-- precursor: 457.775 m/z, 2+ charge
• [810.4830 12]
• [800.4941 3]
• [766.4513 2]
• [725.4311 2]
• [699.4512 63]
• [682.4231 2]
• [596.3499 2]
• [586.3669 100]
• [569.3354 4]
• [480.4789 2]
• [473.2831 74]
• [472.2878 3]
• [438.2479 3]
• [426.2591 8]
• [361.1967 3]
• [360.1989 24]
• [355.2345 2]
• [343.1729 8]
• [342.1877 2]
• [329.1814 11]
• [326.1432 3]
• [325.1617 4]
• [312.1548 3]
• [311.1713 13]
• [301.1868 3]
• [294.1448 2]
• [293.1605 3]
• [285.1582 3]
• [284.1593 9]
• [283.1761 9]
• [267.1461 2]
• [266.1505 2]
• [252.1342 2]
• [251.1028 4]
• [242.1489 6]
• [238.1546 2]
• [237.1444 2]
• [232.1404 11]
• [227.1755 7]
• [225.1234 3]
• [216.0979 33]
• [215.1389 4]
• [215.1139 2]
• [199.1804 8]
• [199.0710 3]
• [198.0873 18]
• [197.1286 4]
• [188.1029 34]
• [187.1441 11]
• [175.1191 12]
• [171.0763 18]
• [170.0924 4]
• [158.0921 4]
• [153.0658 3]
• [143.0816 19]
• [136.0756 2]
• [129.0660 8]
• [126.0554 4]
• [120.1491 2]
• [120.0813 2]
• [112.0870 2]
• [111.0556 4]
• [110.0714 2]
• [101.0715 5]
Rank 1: NTLLLQGR
Probability: 0.99
Molecular formula: C39H71N13O12 | Calculated mass: 913.5345 Da | Backbone bonds with an ion: 7 of 7 | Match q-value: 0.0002 | Protein: Large ribosomal subunit protein eL18 (RpL18, Q9VS34) | Position in protein: 135-142 | Protein's organism: Drosophila melanogaster | Neutral mass: 913.535 Da | Order not shown by the fragments: none
Identified fragments:
| m/z | ion |
|---|---|
| 101.07 | imm Q |
| 112.09 | imm R-NH3 |
| 158.09 | y1-NH3 |
| 175.12 | y1 |
| 187.14 | int(TL-CO) |
| 188.10 | a2 |
| 197.13 | int(TL-H2O) |
| 198.09 | b2-H2O |
| 199.07 | b2-NH3 |
| 199.18 | int(LL-CO) |
| 215.11 | y2-NH3 |
| 215.14 | int(TL) |
| 216.10 | b2 |
| 227.18 | int(LL) |
| 232.14 | y2 |
| 237.14 | y4++ |
| 242.15 | int(LQ) |
| 301.19 | a3 |
| 311.17 | b3-H2O |
| 312.15 | b3-NH3 |
| 329.18 | b3 |
| 342.19 | y3-H2O |
| 343.17 | y3-NH3 |
| 355.23 | int(LLQ) |
| 360.20 | y3 |
| 473.28 | y4 |
| 569.34 | y5-NH3 |
| 586.37 | y5 |
| 682.42 | y6-NH3 |
| 699.45 | y6 |
| 800.49 | y7 |

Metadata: Species sampled: Drosophila melanogaster. The protein sample was treated with trypsin for digestion. Which instrument and fragmentation? Q Exactive and HCD.